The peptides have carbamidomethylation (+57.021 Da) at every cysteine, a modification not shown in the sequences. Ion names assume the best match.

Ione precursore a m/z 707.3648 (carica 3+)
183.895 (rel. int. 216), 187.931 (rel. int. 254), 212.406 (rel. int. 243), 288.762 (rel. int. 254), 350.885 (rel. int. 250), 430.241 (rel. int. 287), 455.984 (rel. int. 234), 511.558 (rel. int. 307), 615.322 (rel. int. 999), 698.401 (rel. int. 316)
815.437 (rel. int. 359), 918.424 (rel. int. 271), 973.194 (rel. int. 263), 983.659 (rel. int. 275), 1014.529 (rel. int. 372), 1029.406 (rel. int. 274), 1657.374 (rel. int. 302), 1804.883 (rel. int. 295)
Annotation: 430.241 = y4; 615.322 = y6 +GQ; 815.437 = y8 +SI; 1014.529 = y10 +QA
Top candidate: ITDVYMGNVLQASIGQSPAR (60%) / something unlisted (40%)
Precursor neutral mass: 2119.073 Da

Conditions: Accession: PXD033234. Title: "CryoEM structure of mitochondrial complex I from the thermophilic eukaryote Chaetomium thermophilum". The sample under study is from Thermochaetoides thermophila. Mitochondrial complex I was purified from the thermophilic fungus Chaetomium thermophilum for a cryo-EM structure study. A single proteomic run checks the protein composition of the purified complex. Sample details: material: purified mitochondrial complex I. Cleaved with trypsin. Setup: Orbitrap Fusion Lumos, HCD.